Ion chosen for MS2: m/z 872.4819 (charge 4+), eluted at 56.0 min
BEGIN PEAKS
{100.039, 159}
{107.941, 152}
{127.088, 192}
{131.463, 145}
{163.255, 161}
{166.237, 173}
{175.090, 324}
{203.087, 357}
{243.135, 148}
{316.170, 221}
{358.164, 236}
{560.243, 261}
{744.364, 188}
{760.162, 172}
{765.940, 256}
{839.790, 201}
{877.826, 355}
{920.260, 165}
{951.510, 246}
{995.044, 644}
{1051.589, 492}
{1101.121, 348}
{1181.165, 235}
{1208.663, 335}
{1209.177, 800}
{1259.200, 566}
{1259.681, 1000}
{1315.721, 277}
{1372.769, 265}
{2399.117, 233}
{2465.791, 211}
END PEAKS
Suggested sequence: AMLEDIAILTGGTVISEELGLKLDKATIDMLGR
Chance of being right: 0.90
Modified residues: none
Error: +7.5 ppm
Share of listed intensity explained: 54%
From protein: Chaperonin GroEL (groEL, A0A1M6E6S5)
Precursor neutral mass: 3485.898 Da
Order not fixed by the main ion series: A1-M2, E4-D5, I6-A7, G11-T13, E17-L19, G20-R33
Ions assigned: 995.044 (y18²⁺) | 1259.200 (y24²⁺) | 1051.589 (y19²⁺) | 203.087 (b2) | 1101.121 (y20²⁺) | 1208.663 (y23²⁺) | 175.090 (a2) | 1315.721 (y25²⁺) | 560.243 (b5) | 765.940 (y14²⁺) | 951.510 (y17²⁺) | 358.164 (int LED) | 316.170 (b3) | 839.790 (y24³⁺) | 744.364 (b7) | 243.135 (int LE)

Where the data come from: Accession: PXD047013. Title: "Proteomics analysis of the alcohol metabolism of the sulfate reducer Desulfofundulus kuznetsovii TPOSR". Biological source: Desulfofundulus sp. TPOSR. Experimental condition: strain: TPOSR (DSM 110707); genome: GCF_011393055.1; material: cells; treatment: methanol (20 mM) as electron donor; time: mid-exponential phase. Proteins were subjected to digestion with trypsin. The fragmentation method was HCD, and the measurements were made on Orbitrap Exploris 480.